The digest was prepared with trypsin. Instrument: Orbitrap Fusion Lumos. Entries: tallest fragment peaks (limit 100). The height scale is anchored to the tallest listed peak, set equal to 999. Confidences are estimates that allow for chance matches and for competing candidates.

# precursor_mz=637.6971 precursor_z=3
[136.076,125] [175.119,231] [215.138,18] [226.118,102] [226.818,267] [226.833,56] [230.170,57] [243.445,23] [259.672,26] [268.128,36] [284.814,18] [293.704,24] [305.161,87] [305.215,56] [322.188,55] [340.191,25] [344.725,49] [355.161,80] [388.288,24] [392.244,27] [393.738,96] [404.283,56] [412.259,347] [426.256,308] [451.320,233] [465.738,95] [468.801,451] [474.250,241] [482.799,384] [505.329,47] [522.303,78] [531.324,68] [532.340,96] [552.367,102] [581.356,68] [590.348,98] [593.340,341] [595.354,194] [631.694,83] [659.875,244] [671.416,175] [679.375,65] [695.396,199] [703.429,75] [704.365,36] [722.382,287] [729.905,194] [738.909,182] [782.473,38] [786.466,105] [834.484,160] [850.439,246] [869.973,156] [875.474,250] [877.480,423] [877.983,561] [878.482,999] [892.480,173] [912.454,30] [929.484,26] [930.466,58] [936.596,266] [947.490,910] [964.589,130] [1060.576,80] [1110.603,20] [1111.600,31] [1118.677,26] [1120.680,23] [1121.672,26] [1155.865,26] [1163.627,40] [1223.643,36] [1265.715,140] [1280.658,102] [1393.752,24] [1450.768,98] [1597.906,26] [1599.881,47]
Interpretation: (tmtpro)-RGIGYLPQEASIFR
Confidence: 99%
Mods: a TMTpro tag on the N-terminus
Molecular formula: C81[13C]7H140N22[15N]2O23
Monoisotopic mass: 1910.0699 Da
Error: -0.2 ppm
Explained intensity: 53%
Bond coverage: 13 of 13
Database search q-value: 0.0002
Measured neutral mass: 1910.069 Da
Residues the ladder does not order: none
Ions assigned: 947.490 y8; 482.799 b6^2+; 593.340 y5; 426.256 b5^2+; 722.382 y6; 936.596 a6; 850.439 y7; 659.875 b9^2+; 474.250 y8^2+; 175.119 y1; 695.396 b10^2+; 729.905 b11-H2O^2+; 595.354 b8^2+; 738.909 b11^2+; 671.416 b4-NH3; 834.484 b5-NH3; 964.589 b6; 136.076 imm Y; 1280.658 y11; 226.118 int. PQ; 1450.768 y13; 465.738 y8-NH3^2+; 305.161 y2-NH3; 631.694 precursor-H2O^3+; 355.161 int. PQE; 1060.576 y9; 522.303 y4; 531.324 b7^2+; 930.466 y8-NH3; 305.215 intact tag; 322.188 y2; 344.725 b4^2+; 1223.643 y10; 704.365 y6-H2O; 259.672 b2^2+; 929.484 y8-H2O; 1393.752 y12